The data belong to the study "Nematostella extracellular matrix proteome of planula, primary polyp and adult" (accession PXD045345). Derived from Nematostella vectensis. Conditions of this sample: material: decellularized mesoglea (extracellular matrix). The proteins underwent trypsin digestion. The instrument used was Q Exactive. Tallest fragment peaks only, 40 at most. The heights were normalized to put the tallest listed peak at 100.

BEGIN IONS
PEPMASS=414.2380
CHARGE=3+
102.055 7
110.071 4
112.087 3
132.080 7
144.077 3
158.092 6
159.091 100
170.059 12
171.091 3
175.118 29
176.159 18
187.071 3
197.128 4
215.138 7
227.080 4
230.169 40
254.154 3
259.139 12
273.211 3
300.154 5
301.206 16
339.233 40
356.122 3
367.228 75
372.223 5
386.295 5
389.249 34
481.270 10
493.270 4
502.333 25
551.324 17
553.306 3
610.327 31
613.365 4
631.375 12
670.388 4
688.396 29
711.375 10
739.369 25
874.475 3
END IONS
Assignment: [TMT6plex]-HWGEILTR - secure
Mods: a TMT 6/10/11-plex tag on the N-terminus | Calculated mass: 1239.6927 Da | Share of listed intensity explained: 83% | Bond coverage: 6 of 7 | Neutral mass: 1239.692 Da | Order not shown by the fragments: L6-T7
Peak identities: 175.118: y1 +R, 389.249: y3 +LT, 502.333: y4 +I, 631.375: y5 +E, 688.396: y6 +G, 874.475: y7 +W, 367.228: b1 +[TMT6plex]-H, 553.306: b2 +W, 610.327: b3 +G, 739.369: b4 +E, 158.092: y1-NH3, 259.139: y2-NH3, 372.223: y3-NH3, 613.365: y5-H2O, 670.388: y6-H2O, 339.233: a1, 711.375: a4, 187.071: internal GE, 197.128: internal LT-H2O, 215.138: internal LT, 300.154: internal GEI, 102.055: Imm-E, 110.071: Imm-H, 112.087: Imm-R-NH3, 159.091: Imm-W, 230.169: intact tag